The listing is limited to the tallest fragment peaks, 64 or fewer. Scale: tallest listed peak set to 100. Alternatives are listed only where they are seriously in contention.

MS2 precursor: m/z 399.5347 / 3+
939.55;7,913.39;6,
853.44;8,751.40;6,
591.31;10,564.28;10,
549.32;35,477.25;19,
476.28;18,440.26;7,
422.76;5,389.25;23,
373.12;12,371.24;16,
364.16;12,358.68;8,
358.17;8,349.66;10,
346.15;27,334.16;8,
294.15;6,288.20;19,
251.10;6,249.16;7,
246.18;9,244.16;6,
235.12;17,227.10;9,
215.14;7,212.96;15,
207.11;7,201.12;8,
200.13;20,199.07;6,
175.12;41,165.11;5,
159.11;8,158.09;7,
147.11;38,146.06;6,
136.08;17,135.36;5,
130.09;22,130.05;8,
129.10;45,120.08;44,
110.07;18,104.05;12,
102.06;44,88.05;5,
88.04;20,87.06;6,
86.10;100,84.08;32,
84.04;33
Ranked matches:
- HPELEDSTLR (almost certain, 99%)
Modified residues: none | Calculated monoisotopic mass: 1195.5833 Da | Precursor mass error: -0.9 ppm | Bonds covered: 8 of 9 | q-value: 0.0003 | Observed mass: 1195.582 Da | Residues the ladder does not order: H1-P2
Identified fragments:
939.55;7 "unassigned",913.39;6 "unassigned",
853.44;8 "unassigned",751.40;6 "unassigned",
591.31;10 "y5",564.28;10 "unassigned",
549.32;35 "unassigned",477.25;19 "b4",
476.28;18 "y4",440.26;7 "unassigned",
422.76;5 "unassigned",389.25;23 "y3",
373.12;12 "unassigned",371.24;16 "y3-H2O",
364.16;12 "b3",358.68;8 "unassigned",
358.17;8 "unassigned",349.66;10 "unassigned",
346.15;27 "b3-H2O",334.16;8 "unassigned",
294.15;6 "unassigned",288.20;19 "y2",
251.10;6 "unassigned",249.16;7 "unassigned",
246.18;9 "unassigned",244.16;6 "unassigned",
235.12;17 "b2",227.10;9 "unassigned",
215.14;7 "unassigned",212.96;15 "unassigned",
207.11;7 "unassigned",201.12;8 "unassigned",
200.13;20 "unassigned",199.07;6 "unassigned",
175.12;41 "y1",165.11;5 "unassigned",
159.11;8 "unassigned",158.09;7 "y1-NH3",
147.11;38 "unassigned",146.06;6 "unassigned",
136.08;17 "unassigned",135.36;5 "unassigned",
130.09;22 "unassigned",130.05;8 "unassigned",
129.10;45 "unassigned",120.08;44 "unassigned",
110.07;18 "imm H",104.05;12 "unassigned",
102.06;44 "imm E",88.05;5 "unassigned",
88.04;20 "imm D",87.06;6 "unassigned",
86.10;100 "imm L/I",84.08;32 "unassigned",
84.04;33 "imm E-H2O"

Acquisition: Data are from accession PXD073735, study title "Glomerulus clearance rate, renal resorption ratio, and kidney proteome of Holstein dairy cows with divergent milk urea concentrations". The sample originates from Bos taurus. Experimental condition: strain: German Holstein; material: kidney cortex and medulla; medium: total mixed ration, 15% crude protein. Proteolysis: trypsin. Data were collected on Q Exactive HF.